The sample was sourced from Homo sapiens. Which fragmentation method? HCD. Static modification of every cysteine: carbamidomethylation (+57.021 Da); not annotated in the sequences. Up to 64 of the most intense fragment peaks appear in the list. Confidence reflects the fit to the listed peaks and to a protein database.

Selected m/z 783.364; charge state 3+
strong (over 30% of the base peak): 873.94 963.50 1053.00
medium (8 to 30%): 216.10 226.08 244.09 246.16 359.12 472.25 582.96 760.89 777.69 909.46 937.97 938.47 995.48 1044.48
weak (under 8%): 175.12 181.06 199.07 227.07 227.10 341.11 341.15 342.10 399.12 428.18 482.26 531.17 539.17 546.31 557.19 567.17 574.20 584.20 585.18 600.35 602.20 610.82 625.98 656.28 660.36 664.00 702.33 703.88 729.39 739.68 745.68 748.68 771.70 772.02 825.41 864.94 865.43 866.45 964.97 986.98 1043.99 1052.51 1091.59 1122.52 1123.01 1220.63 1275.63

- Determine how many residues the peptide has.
  The peptide has 21 residues.

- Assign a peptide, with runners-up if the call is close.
  1) NEDN(+0.98)GAPENSVEKPHEKPEAR (prob. 99%)

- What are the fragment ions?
  175.12 = y1, 216.10 = a2, 226.08 = b2-H2O, 227.07 = b2-NH3, 227.10 = internal-PE, 244.09 = b2, 246.16 = y2, 341.11 = b3-H2O, 341.15 = internal-PEN, 342.10 = b3-NH3, 359.12 = b3, 428.18 = internal-PENS, 472.25 = y4, 482.26 = y8 2+, 531.17 = b5, 546.31 = y9 2+, 584.20 = b6-H2O, 585.18 = b6-NH3, 600.35 = y5, 602.20 = b6, 610.82 = y10 2+, 656.28 = internal-PENSVE, 660.36 = y11 2+, 664.00 = y18 3+, 702.33 = y19 3+, 703.88 = y12 2+, 729.39 = y6, 760.89 = y13 2+, 777.69 = parent-NH3 3+, 825.41 = y14 2+, 864.94 = y15-H2O 2+, 865.43 = y15-NH3 2+, 866.45 = y7, 873.94 = y15 2+, 909.46 = y16 2+, 937.97 = y17 2+, 938.47 = y17 2+ isotope, 963.50 = y8, 986.98 = y18-NH3 2+, 995.48 = y18 2+, 1043.99 = y19-H2O 2+, 1044.48 = y19-NH3 2+, 1053.00 = y19 2+, 1091.59 = y9, 1220.63 = y10